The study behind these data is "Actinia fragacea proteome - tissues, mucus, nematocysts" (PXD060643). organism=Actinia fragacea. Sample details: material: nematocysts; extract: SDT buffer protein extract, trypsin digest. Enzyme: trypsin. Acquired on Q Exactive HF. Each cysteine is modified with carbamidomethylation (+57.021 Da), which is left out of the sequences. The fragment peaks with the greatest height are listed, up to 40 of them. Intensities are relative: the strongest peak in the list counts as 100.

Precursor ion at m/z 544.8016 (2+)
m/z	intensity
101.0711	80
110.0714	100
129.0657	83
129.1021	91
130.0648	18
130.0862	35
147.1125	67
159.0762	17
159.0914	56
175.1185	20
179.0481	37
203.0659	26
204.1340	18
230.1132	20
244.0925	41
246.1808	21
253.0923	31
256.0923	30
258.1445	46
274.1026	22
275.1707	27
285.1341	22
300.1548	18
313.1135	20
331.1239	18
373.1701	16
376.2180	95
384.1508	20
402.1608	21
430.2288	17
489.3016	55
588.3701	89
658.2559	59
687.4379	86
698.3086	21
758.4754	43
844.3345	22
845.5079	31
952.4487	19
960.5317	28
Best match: GADSAVVITQK, probability 99%
Mods: none
Elemental formula: C46H81N13O17
Matched intensity: 70%
Bond coverage: 9 of 10
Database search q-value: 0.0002
From protein: Proteasome subunit alpha type (LOC116294897, A0A6P8HSN0)
Position in protein: 44-54
Peaks accounted for:
101.0711	80	a2
110.0714	100	?
129.0657	83	b2
129.1021	91	y1-H2O
130.0648	18	?
130.0862	35	y1-NH3
147.1125	67	y1
159.0762	17	internal-SA
159.0914	56	?
175.1185	20	?
179.0481	37	?
203.0659	26	internal-DS
204.1340	18	?
230.1132	20	internal-TQ
244.0925	41	b3
246.1808	21	?
253.0923	31	?
256.0923	30	internal-ADS-H2O
258.1445	46	y2-NH3
274.1026	22	internal-ADS
275.1707	27	y2
285.1341	22	?
300.1548	18	?
313.1135	20	b4-H2O
331.1239	18	b4
373.1701	16	internal-DSAV
376.2180	95	y3
384.1508	20	b5-H2O
402.1608	21	b5
430.2288	17	?
489.3016	55	y4
588.3701	89	y5
658.2559	59	?
687.4379	86	y6
698.3086	21	?
758.4754	43	y7
844.3345	22	?
845.5079	31	y8
952.4487	19	?
960.5317	28	y9